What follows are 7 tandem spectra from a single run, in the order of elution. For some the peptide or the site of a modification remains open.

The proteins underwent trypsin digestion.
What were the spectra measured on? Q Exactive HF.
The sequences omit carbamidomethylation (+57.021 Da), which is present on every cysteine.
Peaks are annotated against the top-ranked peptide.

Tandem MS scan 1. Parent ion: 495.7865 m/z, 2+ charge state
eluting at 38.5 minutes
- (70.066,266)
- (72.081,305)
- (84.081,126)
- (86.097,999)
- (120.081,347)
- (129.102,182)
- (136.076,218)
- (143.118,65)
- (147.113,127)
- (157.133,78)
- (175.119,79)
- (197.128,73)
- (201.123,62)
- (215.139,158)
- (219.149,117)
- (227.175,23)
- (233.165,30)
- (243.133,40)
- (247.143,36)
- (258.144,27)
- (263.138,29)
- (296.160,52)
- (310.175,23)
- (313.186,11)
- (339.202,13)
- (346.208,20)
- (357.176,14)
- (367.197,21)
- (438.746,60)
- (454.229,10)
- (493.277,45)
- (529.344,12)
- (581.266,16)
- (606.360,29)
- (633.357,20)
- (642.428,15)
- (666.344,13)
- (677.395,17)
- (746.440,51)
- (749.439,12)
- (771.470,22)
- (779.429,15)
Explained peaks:
70.066,immonium P
84.081,immonium K-NH3
86.097,immonium L/I
129.102,y1-H2O
136.076,immonium Y
147.113,y1
310.175,y2
339.202,int PLQ
357.176,int LQD
438.746,y7++
454.229,int PLQD
666.344,y5
779.429,y6
Plausible peptides:
1. LPLQDIYK selected as M+1	80%
Measured neutral mass: 989.558 Da (M+1 peak)

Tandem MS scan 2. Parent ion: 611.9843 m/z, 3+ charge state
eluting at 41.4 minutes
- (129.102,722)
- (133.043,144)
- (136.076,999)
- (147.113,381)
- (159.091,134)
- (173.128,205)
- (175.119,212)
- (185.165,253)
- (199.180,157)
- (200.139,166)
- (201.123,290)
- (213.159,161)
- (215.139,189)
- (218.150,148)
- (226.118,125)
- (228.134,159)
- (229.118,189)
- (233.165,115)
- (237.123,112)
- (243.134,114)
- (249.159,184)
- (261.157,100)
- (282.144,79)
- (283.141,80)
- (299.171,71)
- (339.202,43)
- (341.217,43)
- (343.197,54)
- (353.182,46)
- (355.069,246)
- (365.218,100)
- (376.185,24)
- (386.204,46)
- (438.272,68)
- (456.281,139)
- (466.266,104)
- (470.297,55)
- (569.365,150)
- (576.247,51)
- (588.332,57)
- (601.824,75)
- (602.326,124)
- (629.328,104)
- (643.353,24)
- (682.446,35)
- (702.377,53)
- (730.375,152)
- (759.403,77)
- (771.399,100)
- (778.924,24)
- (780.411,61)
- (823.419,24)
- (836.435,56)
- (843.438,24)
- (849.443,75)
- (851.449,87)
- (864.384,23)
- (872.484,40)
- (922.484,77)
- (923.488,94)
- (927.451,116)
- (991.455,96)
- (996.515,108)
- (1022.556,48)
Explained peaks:
129.102,y1-H2O
133.043,immonium C(cam)
136.076,immonium Y
147.113,y1
200.139,y2-H2O
201.123,y2-NH3
218.150,y2
343.197,b3
365.218,y3
438.272,b4-H2O
456.281,b4
466.266,y4
470.297,int DKLI
569.365,b5
576.247,y10++
629.328,y5
682.446,b6
730.375,y6
927.451,y9-CH4SO
991.455,y9
Plausible peptides:
1. VDKLILCGGM(+15.99)TYTFAK selected as M+1	99%
Monoisotopic mass: 1831.9212 Da
Bonds covered: 11 of 15
Measured neutral mass: 1832.931 Da (M+1 peak)

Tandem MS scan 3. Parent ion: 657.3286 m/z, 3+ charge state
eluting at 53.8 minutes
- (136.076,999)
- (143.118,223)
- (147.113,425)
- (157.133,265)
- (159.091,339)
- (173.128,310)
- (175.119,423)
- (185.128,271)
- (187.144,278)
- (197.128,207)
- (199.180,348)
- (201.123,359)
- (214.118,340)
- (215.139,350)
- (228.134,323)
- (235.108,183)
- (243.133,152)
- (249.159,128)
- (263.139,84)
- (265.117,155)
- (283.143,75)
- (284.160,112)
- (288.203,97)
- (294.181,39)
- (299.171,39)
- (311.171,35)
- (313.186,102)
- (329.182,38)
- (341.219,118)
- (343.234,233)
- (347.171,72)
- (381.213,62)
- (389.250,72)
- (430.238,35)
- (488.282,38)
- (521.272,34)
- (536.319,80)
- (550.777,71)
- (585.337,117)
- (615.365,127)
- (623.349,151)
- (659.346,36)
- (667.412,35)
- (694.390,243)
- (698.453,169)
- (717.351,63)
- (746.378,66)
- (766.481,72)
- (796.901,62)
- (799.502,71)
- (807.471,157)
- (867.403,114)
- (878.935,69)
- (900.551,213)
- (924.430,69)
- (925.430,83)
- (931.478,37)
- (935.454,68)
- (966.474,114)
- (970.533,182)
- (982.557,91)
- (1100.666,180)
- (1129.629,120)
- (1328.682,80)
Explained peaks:
136.076,immonium Y
175.119,y1
214.118,b2
288.203,y2
389.250,y3
536.319,y4
623.349,y5
694.390,y6
746.378,y12++
796.901,y13++
807.471,y7
935.454,y15++
970.533,y8
1328.682,y11
Plausible peptides:
1. VNYTYDDKYLASFTIR selected as M+1	99%
Monoisotopic mass: 1967.9629 Da
Bonds covered: 13 of 15
Measured neutral mass: 1968.964 Da (M+1 peak)

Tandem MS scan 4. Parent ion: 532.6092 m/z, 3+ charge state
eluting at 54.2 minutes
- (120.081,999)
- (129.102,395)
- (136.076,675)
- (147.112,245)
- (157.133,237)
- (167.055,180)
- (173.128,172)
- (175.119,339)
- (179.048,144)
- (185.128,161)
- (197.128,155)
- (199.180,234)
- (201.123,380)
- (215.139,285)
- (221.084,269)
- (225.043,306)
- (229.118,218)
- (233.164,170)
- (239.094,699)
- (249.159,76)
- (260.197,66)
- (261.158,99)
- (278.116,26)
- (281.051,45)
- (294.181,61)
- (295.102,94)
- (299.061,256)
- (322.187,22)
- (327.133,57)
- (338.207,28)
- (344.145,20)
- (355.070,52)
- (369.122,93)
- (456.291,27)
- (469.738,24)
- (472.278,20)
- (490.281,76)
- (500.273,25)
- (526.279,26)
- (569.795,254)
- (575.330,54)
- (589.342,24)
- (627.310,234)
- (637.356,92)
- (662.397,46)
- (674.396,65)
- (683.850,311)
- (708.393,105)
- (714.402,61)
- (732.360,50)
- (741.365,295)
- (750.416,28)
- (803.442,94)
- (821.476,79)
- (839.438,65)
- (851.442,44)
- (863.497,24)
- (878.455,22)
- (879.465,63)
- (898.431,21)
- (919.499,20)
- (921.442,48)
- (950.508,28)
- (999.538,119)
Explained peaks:
136.076,immonium Y
175.119,y1
201.123,a2
229.118,b2
344.145,int DLD
469.738,y7++
526.279,y8++
569.795,y9++
627.310,y10++
683.850,y11++
732.360,y12-H2O++
741.365,y12++
851.442,y6
921.442,y7-NH3
Plausible peptides:
1. IDLDSLSYELRDR selected as M+1	99%
Monoisotopic mass: 1593.7999 Da
Bonds covered: 8 of 12
Measured neutral mass: 1594.806 Da (M+1 peak)

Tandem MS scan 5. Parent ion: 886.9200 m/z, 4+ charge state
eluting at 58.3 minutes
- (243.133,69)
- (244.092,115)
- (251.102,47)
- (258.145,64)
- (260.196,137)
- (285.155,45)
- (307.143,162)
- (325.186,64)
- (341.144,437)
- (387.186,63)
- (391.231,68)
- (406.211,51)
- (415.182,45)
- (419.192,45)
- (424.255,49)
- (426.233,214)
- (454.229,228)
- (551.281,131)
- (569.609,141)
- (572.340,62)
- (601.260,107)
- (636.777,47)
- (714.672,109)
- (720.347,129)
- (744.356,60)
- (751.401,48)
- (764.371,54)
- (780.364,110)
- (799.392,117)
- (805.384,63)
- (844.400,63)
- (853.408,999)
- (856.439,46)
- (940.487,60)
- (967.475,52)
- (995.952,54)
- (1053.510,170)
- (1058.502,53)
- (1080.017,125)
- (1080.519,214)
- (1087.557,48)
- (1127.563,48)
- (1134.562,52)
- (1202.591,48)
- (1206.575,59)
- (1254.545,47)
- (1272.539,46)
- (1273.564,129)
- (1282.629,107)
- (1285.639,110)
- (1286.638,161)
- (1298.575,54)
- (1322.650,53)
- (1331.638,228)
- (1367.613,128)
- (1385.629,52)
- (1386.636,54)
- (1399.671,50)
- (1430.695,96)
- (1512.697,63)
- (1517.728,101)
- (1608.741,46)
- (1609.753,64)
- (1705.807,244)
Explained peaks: no assignments
Plausible peptides: none found
Measured neutral mass: 3543.651 Da

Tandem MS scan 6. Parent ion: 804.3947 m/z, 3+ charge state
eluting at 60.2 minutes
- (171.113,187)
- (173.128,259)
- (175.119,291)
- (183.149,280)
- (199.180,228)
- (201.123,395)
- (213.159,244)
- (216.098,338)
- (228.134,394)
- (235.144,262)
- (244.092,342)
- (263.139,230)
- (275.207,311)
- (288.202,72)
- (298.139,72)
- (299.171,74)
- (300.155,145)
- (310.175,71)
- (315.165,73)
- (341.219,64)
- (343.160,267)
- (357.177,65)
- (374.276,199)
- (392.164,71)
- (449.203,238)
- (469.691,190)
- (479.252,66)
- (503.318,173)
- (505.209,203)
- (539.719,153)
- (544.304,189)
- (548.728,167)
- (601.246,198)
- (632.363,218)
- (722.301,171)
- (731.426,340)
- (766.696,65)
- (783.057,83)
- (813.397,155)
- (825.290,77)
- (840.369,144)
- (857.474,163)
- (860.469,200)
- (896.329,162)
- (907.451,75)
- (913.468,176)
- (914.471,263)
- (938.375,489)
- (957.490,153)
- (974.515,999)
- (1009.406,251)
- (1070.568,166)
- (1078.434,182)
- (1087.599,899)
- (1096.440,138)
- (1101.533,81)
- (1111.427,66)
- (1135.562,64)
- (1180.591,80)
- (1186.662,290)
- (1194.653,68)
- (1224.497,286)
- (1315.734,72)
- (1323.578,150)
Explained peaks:
183.149,a2
275.207,y2
343.160,int NEV
357.177,int LNE
374.276,y3
479.252,y8-NH3++
503.318,y4
544.304,y9++
632.363,y5
731.426,y6
860.469,y7
957.490,y8-NH3
974.515,y8
1070.568,y9-NH3
1087.599,y9
1186.662,y10
Plausible peptides:
1. LPMFGCTDATQ(+0.98)VLNEVEEVKK selected as M+2	60%
2. LPMFGCTDATQVLNEVEEVKK selected as M+3	30%
Measured neutral mass: 2410.162 Da (M+2 peak)

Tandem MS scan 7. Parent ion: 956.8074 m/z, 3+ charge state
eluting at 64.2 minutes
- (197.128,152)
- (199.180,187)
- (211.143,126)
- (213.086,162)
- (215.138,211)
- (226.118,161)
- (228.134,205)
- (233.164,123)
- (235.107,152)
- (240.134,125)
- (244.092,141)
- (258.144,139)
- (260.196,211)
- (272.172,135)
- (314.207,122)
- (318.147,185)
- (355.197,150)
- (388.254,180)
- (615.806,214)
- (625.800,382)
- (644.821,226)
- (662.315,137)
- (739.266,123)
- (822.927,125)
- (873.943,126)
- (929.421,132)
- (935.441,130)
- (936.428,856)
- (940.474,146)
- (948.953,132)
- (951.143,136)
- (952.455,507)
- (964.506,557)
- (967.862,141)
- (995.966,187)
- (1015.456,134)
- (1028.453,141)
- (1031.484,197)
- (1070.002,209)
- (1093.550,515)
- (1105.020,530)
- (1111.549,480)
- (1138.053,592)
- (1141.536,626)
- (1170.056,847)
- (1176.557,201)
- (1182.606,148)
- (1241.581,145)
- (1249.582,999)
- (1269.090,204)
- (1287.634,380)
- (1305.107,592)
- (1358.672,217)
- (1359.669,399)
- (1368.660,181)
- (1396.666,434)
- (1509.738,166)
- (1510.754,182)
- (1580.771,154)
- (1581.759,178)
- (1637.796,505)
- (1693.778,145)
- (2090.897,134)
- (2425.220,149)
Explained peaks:
199.180,a2
235.107,int SF
260.196,y2
314.207,y3-NH3
388.254,y4
615.806,y12++
952.455,b16++
964.506,y10
995.966,b17++
1031.484,b8
1093.550,y11
1105.020,b19++
1249.582,b10
1269.090,b23++
1287.634,y13
1358.672,y14
1359.669,y14 isotope
1368.660,y25-H2O++
1396.666,b11
1509.738,b12
1580.771,b13
1637.796,b14
Plausible peptides:
1. LLREETECFAFLAGHESFAAAEGAIK selected as M+1	99%
Monoisotopic mass: 2866.3960 Da
Bonds covered: 13 of 25
Measured neutral mass: 2867.400 Da (M+1 peak)